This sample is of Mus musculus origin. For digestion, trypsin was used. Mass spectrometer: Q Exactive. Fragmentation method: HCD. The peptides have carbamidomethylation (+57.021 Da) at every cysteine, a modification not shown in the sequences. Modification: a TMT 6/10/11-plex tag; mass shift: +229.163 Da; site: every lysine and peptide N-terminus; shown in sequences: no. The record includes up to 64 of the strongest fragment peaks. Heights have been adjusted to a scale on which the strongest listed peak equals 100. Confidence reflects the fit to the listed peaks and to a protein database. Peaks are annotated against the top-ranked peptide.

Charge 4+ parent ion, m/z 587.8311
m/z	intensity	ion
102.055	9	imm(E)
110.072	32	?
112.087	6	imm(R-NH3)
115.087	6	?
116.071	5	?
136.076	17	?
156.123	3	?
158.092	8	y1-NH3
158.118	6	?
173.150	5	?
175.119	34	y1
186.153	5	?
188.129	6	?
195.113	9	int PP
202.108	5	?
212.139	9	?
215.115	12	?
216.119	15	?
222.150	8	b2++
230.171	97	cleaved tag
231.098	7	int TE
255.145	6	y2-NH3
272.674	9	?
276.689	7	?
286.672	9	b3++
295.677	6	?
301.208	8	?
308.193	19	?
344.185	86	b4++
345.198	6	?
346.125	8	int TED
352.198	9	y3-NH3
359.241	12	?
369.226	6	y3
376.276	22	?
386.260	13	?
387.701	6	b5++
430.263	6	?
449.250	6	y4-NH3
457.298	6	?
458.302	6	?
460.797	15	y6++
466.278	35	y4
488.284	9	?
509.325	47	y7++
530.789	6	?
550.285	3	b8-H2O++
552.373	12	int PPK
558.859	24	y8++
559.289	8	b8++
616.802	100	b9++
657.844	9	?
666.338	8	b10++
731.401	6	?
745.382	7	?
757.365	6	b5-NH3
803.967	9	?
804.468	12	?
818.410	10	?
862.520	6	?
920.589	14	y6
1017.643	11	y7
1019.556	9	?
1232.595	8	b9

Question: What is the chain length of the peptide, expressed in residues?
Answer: The peptide is 17 residues long.

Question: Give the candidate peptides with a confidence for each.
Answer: GREDSLTEDVPPKPPPR
Certainty: 99%
Lower-ranked matches: none close

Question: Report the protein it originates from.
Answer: Sodium/hydrogen exchanger 2 (Slc9a2, Q3ZAS0), residues 778 to 794.

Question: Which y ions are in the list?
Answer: y1, y3, y4, y6, y7 and y8.

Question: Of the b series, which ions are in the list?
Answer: b2, b3, b4, b5, b8, b9 and b10.